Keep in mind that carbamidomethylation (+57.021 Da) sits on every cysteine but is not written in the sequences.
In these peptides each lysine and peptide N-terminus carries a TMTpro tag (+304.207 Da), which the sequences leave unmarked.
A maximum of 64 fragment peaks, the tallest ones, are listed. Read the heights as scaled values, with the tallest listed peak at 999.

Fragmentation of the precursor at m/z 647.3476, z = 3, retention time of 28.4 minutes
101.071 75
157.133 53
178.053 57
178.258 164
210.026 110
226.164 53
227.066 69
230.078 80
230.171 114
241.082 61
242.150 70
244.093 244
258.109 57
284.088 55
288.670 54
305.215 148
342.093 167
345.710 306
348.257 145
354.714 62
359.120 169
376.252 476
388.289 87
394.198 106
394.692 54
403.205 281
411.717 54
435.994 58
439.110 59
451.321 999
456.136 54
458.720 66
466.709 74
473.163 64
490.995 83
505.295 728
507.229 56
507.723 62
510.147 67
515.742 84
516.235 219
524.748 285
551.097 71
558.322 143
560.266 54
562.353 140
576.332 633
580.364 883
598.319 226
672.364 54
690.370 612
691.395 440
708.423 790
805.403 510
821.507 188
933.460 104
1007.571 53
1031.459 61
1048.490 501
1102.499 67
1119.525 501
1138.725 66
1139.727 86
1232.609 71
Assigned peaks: imm(Q) = 101.071, y(1)^2 = 226.164, int. ND = 230.078, int. IQ = 242.150, int. DQ = 244.093, int. QE = 258.109, intact tag = 305.215, y(3)-H2O^2 = 345.710, a(1) = 348.257, y(3)^2 = 354.714, int. DQD = 359.120, b(1) = 376.252, y(1) = 451.321, int. NDQD = 473.163, b(2) = 505.295, b(3)-H2O = 558.322, y(2)-H2O = 562.353, b(3) = 576.332, y(2) = 580.364, b(4)-H2O = 672.364, b(4) = 690.370, y(3)-NH3 = 691.395, y(3) = 708.423, b(5) = 805.403, y(4) = 821.507, b(6) = 933.460, y(6) = 1007.571, b(7)-NH3 = 1031.459, b(7) = 1048.490, b(8)-NH3 = 1102.499, b(8) = 1119.525, b(9) = 1232.609
Candidates, best first:
  AEANDQDAIQEK (near certain)
PTMs: only the fixed ones; Calculated mass: 1939.0144 Da; Mass error: +3.4 ppm; Species: Mus musculus; Order not shown by the fragments: none

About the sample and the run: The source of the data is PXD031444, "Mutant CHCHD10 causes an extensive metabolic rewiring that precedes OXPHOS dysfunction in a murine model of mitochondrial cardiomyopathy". The sample was prepared from Mus musculus. Experimental condition: material: heart. The enzyme used for digestion was trypsin. MS instrument: Orbitrap Fusion Lumos | fragmentation: HCD.